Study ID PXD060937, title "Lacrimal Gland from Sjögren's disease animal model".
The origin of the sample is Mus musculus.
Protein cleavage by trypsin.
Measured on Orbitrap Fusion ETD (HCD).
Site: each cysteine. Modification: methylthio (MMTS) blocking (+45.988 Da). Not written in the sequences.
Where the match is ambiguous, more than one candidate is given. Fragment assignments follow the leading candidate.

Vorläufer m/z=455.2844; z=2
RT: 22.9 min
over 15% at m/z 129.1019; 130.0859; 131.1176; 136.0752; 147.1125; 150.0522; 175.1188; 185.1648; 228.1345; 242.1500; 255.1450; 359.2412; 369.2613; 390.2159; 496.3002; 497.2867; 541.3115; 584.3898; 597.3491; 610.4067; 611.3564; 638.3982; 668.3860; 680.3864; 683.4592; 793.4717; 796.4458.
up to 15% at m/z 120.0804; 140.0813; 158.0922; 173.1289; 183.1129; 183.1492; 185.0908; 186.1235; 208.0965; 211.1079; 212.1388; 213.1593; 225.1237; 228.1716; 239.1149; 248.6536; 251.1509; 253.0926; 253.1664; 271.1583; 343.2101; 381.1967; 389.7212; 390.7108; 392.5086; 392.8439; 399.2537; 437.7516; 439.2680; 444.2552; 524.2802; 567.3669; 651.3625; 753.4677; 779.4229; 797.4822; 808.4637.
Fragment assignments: 175.1188 (y1 +R), 343.2101 (y3 +AP), 444.2552 (y4 +T), 541.3115 (y5 +P), 271.1583 (y5²⁺), 213.1593 (b2 +VL), 369.2613 (b3 +R), 567.3669 (b5 +PT), 638.3982 (b6 +A), 158.0922 (y1-NH3), 255.1450 (y2-NH3), 524.2802 (y5-NH3), 680.3864 (y6-NH3), 793.4717 (y7-NH3), 185.1648 (a2), 610.4067 (a6)
Peptide candidates:
1. VLRPTAPR - almost certain, 99%
Mods: none; Elemental formula: C40H72N14O10; Monoisotopic mass: 908.5556 Da; Protein match: Complement C4-B (C4b, P01029); Taxon: Mus musculus; Precursor neutral mass: 908.554 Da; Order taken from the database: V1-L2